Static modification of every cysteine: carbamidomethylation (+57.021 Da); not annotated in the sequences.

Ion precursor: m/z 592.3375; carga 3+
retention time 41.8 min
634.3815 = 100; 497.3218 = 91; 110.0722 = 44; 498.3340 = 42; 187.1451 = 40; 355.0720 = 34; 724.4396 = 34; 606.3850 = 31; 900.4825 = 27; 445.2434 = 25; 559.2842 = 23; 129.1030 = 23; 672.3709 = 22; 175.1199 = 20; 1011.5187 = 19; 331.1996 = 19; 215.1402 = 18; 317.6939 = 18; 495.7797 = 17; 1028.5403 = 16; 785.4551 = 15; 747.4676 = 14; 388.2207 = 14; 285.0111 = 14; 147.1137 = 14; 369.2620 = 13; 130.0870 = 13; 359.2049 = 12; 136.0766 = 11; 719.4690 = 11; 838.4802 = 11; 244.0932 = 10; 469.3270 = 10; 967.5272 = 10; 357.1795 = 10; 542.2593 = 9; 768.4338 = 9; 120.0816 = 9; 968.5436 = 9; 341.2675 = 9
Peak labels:
imm(H)	110.07
a1	129.10
y1-NH3	130.09
y1	147.11
y3	331.20
internal-IQD	357.18
y4	388.22
y5	445.24
b8^2	495.78
y6-NH3	542.26
y6	559.28
y7	672.37
y8-NH3	768.43
y8	785.46
y9	900.48
y10-NH3	1011.52
y10	1028.54
Peptide: [Carbamyl]-LIVQHIQDILNGGPSK
Match confidence: 90%
Chemical formula: C78H131N23O24
Bonds covered: 9 of 15
Protein's organism: Homo sapiens
Neutral mass: 1773.991 Da
Order not shown by the fragments: L1-I6, P14-S15

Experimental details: The biological material was derived from Homo sapiens. Fragmentation technique: HCD.